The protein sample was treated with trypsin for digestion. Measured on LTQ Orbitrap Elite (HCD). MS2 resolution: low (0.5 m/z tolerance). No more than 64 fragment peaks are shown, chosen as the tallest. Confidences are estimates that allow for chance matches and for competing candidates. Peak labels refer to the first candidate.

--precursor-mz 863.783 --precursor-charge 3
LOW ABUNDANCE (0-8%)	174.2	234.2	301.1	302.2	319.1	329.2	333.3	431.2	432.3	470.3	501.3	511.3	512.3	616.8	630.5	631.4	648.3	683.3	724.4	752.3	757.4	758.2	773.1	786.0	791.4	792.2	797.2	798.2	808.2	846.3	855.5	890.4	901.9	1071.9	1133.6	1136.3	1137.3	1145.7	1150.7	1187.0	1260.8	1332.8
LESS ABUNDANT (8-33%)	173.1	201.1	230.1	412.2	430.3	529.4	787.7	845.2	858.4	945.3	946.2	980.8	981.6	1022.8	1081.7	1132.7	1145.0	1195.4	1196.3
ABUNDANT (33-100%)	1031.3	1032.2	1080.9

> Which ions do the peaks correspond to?
a2 at 173.1; b2 at 201.1; y2 at 234.2; b3 at 302.2; y3 at 333.3; b4-18 at 412.2; b4 at 430.3; y4 at 432.3; b5-18 at 511.3; b5-17 at 512.3; b5 at 529.4; y6 at 648.3; b7-18 at 683.3; y15^2 at 787.7; y16^2 at 845.2; y8 at 890.4; y18^2 at 945.3; y19^2 at 980.8; y20^2 at 1031.3; y21^2 at 1080.9; y11 at 1132.7; y11 13C at 1133.6; y22^2 at 1145.0; b11 at 1145.7; y23^2 at 1195.4; y12 at 1260.8

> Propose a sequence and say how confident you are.
SITQVTASLDEIAKGNANQSEVVSK
Confidence: 0.99
Lower-ranked matches: none close